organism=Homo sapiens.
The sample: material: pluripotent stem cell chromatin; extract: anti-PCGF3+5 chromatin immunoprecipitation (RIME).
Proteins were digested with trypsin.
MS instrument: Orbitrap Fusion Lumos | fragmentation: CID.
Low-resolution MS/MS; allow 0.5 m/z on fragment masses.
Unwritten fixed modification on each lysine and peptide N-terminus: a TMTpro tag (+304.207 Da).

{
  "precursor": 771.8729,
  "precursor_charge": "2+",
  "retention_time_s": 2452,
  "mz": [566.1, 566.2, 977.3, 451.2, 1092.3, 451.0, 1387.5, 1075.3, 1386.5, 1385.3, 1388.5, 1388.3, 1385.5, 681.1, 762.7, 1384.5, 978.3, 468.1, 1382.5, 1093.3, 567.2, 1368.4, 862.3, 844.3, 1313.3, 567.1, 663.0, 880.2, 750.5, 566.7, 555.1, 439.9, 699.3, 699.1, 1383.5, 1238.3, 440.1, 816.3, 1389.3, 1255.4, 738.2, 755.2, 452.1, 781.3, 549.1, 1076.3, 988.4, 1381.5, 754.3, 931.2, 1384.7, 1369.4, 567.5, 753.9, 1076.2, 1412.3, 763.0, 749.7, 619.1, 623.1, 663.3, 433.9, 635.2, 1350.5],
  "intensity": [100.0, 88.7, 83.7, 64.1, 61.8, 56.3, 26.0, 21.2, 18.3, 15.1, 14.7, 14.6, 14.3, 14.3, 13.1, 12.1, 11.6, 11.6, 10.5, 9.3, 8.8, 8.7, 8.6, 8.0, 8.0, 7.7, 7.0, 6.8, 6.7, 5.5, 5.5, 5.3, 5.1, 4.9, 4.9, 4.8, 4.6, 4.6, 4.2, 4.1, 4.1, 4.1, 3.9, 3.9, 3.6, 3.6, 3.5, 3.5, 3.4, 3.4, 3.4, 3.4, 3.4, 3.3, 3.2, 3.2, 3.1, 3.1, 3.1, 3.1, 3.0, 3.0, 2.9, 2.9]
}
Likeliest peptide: YSGSYN(+0.98)DYLR
How sure: 0.99
Mods: deamidation on N6
Mass error: -0.7 ppm
Measured neutral mass: 1541.731 Da
Order taken from the database: none
Assignments:
566.1 → y4
977.3 → b6
451.2 → y3
1092.3 → b7
1075.3 → y9
681.1 → y5 or b4-H2O
762.7 → p-H2O++
978.3 → b6 iso1
468.1 → b1
1093.3 → b7 iso1
1368.4 → b9
862.3 → b5
844.3 → y6 or b5-H2O
555.1 → b2
699.3 → b4
1238.3 → b8-NH3
440.1 → a1
1255.4 → b8
452.1 → y3 iso1
549.1 → y4-NH3
988.4 → y8
931.2 → y7
1369.4 → b9 iso1
1076.2 → y9 iso1
1350.5 → b9-H2O